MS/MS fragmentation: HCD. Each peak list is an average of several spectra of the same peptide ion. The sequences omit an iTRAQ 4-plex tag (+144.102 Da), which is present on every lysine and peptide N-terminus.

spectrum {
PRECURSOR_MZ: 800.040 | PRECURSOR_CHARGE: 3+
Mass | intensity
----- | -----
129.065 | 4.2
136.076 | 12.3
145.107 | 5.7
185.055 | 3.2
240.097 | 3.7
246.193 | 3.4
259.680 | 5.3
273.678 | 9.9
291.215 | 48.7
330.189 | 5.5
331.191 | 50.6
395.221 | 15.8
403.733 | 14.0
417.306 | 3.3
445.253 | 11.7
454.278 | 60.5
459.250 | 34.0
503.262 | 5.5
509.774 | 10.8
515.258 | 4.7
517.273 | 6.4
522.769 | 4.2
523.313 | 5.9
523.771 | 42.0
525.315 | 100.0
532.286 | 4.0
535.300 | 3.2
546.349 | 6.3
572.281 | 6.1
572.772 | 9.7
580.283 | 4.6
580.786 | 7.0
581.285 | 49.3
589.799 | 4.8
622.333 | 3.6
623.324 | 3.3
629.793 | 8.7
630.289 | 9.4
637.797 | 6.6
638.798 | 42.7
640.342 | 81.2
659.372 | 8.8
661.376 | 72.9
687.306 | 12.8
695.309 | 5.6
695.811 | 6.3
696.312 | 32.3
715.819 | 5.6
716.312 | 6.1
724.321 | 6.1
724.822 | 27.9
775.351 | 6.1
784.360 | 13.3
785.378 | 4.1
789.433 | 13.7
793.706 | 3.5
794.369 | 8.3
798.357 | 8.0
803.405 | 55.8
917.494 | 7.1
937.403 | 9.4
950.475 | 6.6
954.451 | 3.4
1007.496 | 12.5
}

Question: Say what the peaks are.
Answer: y_1 +K (291.215), y_2 +Y (454.278), y_3 +A (525.315), y_4 +D (640.342), y_5 +Y (803.405), y_6 +F (950.475), y_7 +G (1007.496), b_1 +K (417.306), b_2 +E (546.349), b_2++ (273.678), b_3 +D (661.376), b_3++ (331.191), b_4 +Q (789.433), b_4++ (395.221), b_5 +Q (917.494), b_5++ (459.250), b_6++ +E (523.771), b_7++ +D (581.285), b_8++ +D (638.798), b_9++ +D (696.312), b_10++ +G (724.822), b_11++ +F (798.357), b_13++ +YD (937.403), y_4-H2O (622.333), b_6-NH3++ (515.258), b_7-H2O++ (572.281), b_7-NH3++ (572.772), b_8-H2O++ (629.793), b_8-NH3++ (630.289), b_9-H2O++ (687.306), b_10-H2O++ (715.819), b_10-NH3++ (716.312), precursor-NH3+++ (794.369), imm(Y) (136.076), cleaved tag (145.107)

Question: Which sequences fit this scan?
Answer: KEDQQEDDDGFYDAYK
Confidence in the match: 99%
Could also be: none close

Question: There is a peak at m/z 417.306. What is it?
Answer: At m/z 417.306 the ion is b_1, which denotes the first residue (K), charge 1+.

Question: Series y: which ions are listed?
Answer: y1, y2, y3, y4, y5, y6 and y7.

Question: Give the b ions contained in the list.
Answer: b1, b2, b3, b4, b5, b6, b7, b8, b9, b10, b11 and b13.